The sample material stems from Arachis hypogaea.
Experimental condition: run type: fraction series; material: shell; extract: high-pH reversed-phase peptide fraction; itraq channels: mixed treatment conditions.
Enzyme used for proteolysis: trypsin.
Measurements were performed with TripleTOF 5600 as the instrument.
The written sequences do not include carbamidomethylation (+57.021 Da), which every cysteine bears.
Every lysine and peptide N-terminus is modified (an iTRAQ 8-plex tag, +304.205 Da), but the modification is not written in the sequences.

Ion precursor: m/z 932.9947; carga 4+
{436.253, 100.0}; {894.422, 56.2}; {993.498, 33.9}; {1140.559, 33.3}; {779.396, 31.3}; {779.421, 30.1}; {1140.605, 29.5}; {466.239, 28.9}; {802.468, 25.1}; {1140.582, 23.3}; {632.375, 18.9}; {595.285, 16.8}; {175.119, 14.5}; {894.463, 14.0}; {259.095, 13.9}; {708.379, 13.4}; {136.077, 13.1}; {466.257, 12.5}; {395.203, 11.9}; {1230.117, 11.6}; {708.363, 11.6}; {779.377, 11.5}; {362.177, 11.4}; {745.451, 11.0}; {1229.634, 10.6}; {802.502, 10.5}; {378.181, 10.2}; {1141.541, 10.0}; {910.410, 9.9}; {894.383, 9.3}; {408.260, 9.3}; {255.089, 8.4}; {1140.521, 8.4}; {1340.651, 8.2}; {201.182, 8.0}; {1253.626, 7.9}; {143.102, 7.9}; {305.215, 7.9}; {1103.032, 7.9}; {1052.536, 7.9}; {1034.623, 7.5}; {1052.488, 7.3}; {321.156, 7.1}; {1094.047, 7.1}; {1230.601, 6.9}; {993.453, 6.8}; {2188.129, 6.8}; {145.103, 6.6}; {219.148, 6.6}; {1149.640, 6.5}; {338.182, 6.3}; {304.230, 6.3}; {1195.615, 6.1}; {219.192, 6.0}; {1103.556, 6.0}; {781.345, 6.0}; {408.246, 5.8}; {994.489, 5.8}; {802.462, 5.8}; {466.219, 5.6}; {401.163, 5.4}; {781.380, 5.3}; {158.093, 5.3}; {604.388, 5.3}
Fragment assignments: 136.08 (imm(Y)), 158.09 (y(1)-NH3), 175.12 (y(1)), 321.16 (y(2)-NH3), 338.18 (y(2)), 378.18 (y(3)-NH3), 395.20 (y(3)), 408.26 (a(1)), 436.25 (b(1)), 466.24 (y(4)), 595.29 (y(5)), 604.39 (a(3)), 632.38 (b(3)), 708.36 (y(6)), 745.45 (b(4)), 779.40 (y(7)), 802.47 (b(5)), 894.42 (y(8)), 993.50 (y(9)), 1052.54 (b(17)(2+)), 1094.05 (b(18)-H2O(2+)), 1103.03 (b(18)(2+)), 1140.56 (y(10)), 1229.63 (b(21)-H2O(2+)), 1230.12 (b(21)-NH3(2+))
First choice: MPVLGMGTSVENRPSNETLASIFVDAIEAGYR
Certainty: confident, 99%
Modified residues: only the fixed ones
Chemical formula: C155[13C]7H262N43[15N]O52S2
Monoisotopic mass: 3727.8856 Da
Precursor neutral mass: 3727.950 Da